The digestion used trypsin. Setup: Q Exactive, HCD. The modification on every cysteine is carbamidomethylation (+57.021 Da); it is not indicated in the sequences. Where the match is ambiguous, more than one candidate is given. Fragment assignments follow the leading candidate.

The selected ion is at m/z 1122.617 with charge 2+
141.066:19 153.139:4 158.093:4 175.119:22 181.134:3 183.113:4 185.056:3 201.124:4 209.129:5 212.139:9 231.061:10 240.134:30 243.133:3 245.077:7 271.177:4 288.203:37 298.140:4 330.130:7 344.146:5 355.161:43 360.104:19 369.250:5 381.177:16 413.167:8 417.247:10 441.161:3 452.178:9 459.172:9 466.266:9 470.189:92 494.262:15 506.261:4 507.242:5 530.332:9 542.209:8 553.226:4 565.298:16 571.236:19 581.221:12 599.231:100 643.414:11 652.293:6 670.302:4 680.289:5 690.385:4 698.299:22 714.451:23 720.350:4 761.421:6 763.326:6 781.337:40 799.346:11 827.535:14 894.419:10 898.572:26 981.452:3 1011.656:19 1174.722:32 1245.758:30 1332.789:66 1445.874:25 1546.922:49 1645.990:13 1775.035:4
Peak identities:
175.119  y1+
288.203  y2+
417.247  y3+
530.332  y4+
643.414  y5+
714.451  y6+
827.535  y7+
898.572  y8+
1011.656  y9+
1174.722  y10+
1245.758  y11+
1332.789  y12+
1445.874  y13+
1546.922  y14+
1645.990  y15+
1775.035  y16+
141.066  b2+
240.134  b3+
355.161  b4+
470.189  b5+
599.231  b6+
698.299  b7+
799.346  b8+
158.093  y1-NH3+
271.177  y2-NH3+
452.178  b5-H2O+
581.221  b6-H2O+
680.289  b7-H2O+
781.337  b8-H2O+
894.419  b9-H2O+
981.452  b10-H2O+
212.139  a3+
571.236  a6+
670.302  a7+
183.113  internal VT-H2O
201.124  internal VT
231.061  internal DD
243.133  internal LE
245.077  internal DE
330.130  internal VDD
344.146  internal DEV
360.104  internal DDE
369.250  internal IAIA
459.172  internal VDDE
Candidates: {"(+26)-GGVDDEVTLSAYIAIALLEIR": "probable"}
Cleavages seen: 19 of 20
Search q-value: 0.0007
Measured neutral mass: 2243.219 Da